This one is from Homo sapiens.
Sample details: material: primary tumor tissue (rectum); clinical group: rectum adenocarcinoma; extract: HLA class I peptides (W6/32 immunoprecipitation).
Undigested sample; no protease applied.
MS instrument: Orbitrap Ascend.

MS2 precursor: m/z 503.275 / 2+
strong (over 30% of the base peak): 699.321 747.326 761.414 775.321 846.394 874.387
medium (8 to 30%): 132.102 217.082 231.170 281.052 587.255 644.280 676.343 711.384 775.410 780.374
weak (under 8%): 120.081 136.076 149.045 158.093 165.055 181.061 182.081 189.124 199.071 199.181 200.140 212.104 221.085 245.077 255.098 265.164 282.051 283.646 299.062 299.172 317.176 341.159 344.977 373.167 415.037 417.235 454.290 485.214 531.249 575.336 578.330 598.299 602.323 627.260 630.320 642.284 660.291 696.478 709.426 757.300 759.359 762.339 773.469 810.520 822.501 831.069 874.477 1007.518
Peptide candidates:
1. IEHAFILY (probable, 85%)
Modifications: none; Chemical formula: C50H72N10O12; Share of listed intensity explained: 5%; Bond coverage: 3 of 7; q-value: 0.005; Species: Homo sapiens; Precursor neutral mass: 1004.535 Da; Stretches of unproven order: I1-F5
Peak annotations: 120.081 imm. F; 136.076 imm. Y; 182.081 y1; 598.299 b5; 711.384 b6
Probable co-eluting peptide: DEWRGMVL, 2+, precursor 503.25. Ions: 132.102 y1; 231.170 y2; 245.077 b2; 575.336 y5; 587.255 b4; 644.280 b5; 761.414 y6; 775.321 b6; 874.387 b7